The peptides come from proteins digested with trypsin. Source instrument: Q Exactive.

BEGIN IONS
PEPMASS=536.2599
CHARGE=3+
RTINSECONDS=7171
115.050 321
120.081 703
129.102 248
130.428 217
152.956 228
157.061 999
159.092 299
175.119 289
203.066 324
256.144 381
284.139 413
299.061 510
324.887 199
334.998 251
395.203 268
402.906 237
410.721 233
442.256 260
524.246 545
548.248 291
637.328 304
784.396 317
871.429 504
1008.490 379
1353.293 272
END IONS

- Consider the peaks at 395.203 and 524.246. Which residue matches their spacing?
  The residue mass of glutamate (E) is 129.043, which matches the gap of 129.043.

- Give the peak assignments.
  y1 (175.12), y3 (395.20), y4 (524.25), y5 (637.33), y6 (784.40), y7 (871.43), y8 (1008.49), b2 (203.07), int PW-CO (256.14), int PW (284.14), F immonium (120.08), W immonium (159.09)

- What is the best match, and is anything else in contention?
  SDPWLHSFLEGYR (secure, 99%)

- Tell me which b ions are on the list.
  b2.

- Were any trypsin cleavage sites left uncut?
  Count: 0.